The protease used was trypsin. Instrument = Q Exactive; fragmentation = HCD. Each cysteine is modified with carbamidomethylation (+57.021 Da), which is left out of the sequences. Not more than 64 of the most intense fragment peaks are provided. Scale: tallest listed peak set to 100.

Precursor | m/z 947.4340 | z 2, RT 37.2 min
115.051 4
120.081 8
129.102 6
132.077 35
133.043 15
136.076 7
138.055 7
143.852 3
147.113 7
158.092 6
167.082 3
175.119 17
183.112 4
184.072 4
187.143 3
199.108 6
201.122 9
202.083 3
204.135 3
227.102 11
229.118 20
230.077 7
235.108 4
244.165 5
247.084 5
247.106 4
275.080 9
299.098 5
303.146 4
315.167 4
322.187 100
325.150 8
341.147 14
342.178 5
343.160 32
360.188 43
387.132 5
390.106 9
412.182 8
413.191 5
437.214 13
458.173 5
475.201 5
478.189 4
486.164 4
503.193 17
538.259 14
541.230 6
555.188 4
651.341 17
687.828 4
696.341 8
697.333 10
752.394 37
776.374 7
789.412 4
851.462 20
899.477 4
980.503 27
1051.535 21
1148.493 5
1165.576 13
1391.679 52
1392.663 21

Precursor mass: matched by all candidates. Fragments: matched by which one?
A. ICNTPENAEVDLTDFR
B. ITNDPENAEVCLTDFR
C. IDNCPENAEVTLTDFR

The peptide is IDNCPENAEVTLTDFR (C). Ion types: b and y; matched: 5 for A, 5 for B and 15 for C.

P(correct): 99%
Peaks accounted for: {"y1": 175.119, "y2": 322.187, "y3": 437.214, "y4": 538.259, "y5": 651.341, "y6": 752.394, "y7": 851.462, "y8": 980.503, "y9": 1051.535, "y10": 1165.576, "y12": 1391.679, "y12++": 696.341, "b2": 229.118, "b3": 343.160, "b4": 503.193, "y1-NH3": 158.092, "y12-NH3++": 687.828, "b3-H2O": 325.150, "b4-NH3": 486.164, "a2": 201.122, "a3": 315.167, "internal PE-CO": 199.108, "internal DN-CO": 202.083, "internal PE": 227.102, "internal DN": 230.077, "internal NC-CO": 247.084, "internal NC": 275.080, "internal PEN": 341.147, "internal CPE": 387.132, "internal DNC": 390.106, "internal PENA": 412.182, "imm F": 120.081, "imm C(cam)": 133.043}